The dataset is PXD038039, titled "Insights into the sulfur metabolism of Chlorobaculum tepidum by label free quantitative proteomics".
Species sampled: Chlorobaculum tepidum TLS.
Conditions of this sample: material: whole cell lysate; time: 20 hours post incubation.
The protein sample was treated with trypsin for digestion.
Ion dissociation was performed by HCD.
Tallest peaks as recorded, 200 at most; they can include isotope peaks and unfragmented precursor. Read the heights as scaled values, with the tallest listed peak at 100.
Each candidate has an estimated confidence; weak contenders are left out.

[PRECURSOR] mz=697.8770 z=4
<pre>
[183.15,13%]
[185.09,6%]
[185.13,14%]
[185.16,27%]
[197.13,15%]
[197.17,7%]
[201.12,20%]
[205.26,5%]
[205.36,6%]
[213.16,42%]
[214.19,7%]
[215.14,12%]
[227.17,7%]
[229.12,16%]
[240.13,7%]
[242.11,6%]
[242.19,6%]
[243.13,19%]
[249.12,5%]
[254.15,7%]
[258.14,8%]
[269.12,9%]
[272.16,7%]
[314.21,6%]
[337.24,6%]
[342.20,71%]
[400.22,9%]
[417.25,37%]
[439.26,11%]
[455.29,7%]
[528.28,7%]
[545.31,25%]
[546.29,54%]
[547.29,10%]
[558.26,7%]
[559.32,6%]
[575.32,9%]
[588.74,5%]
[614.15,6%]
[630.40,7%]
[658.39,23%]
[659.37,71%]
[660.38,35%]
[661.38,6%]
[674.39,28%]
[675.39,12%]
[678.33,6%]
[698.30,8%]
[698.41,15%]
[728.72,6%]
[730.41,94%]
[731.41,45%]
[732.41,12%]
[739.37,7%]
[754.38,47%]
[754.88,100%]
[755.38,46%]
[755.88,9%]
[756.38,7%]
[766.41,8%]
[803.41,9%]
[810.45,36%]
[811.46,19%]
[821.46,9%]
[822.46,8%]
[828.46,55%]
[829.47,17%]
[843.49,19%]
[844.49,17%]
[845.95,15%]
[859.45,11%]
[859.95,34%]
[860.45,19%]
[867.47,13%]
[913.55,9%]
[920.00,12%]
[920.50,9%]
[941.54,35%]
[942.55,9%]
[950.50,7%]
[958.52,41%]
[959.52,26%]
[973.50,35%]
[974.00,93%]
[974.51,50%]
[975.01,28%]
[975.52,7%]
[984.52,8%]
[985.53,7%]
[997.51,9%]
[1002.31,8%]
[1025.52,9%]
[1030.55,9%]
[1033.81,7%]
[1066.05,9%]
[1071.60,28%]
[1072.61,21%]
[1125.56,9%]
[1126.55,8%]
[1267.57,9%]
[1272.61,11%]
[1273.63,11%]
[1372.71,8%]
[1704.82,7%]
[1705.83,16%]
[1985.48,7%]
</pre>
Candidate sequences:
* KIAFDVFEETGRNPLLDIAIELER 0.99
Mods: none
Theoretical neutral mass: 2787.4807 Da
Explained intensity: 42%
Cleavages seen: 13 of 23
Order taken from the database: K1-I2, A3-D5, E9-N13, P14-L15, L22-R24
Fragment matches:
* 730.41 = y_6
* 342.20 = int. LLD
* 659.37 = y_5
* 546.29 = y_4
* 754.38 = b_13++
* 731.41 = y_6 13C
* 958.52 = y_8
* 417.25 = y_3
* 973.50 = b_17++
* 660.38 = y_5 13C
* 674.39 = b_6
* 1071.60 = y_9
* 959.52 = y_8 13C
* 1072.61 = y_9 13C
* 843.49 = y_7
* 844.49 = y_7 13C
* 675.39 = b_6 13C
* 732.41 = y_6 13C2
* 920.00 = y_16++
* 439.26 = int. PLLD
* 859.45 = b_15++
* 547.29 = y_4 13C
* 821.46 = b_7
* 920.50 = y_16++ 13C
* 575.32 = b_5
* 400.22 = y_3-NH3
* 984.52 = y_17++
* 822.46 = b_7 13C
* 950.50 = b_8
* 528.28 = y_4-H2O
* 455.29 = int. LLDI
* 214.19 = a_2
* 661.38 = y_5 13C2
* 242.19 = b_2